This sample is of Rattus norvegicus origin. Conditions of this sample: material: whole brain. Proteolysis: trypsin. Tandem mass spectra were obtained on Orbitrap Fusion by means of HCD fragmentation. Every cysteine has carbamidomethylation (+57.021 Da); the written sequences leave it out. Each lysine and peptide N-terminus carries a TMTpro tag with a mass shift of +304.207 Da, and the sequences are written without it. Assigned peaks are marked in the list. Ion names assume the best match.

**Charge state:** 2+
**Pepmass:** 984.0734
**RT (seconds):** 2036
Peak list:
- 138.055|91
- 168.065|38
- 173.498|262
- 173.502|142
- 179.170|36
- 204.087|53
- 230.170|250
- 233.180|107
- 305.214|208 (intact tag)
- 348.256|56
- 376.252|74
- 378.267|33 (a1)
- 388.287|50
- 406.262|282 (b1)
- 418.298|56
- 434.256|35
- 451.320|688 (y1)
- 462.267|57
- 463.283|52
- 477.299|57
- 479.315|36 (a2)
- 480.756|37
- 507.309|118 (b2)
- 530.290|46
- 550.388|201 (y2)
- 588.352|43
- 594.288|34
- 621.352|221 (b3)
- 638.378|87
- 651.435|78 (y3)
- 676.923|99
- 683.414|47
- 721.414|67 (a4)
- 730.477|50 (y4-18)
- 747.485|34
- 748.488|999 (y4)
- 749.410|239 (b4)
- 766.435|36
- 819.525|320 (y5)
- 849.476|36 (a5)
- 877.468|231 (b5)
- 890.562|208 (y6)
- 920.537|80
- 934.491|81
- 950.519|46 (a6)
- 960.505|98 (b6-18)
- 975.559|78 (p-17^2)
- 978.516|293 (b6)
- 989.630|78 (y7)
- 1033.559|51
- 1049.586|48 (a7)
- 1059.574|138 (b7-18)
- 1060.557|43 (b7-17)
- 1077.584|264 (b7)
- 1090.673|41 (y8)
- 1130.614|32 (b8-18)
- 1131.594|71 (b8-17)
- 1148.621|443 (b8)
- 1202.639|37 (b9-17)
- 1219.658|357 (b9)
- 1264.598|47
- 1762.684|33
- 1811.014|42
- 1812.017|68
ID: TTNQQTVAAPTVK
Conf.: 0.99
Other possibilities: -
Neutral mass: 1966.132 Da
Order not shown by the fragments: none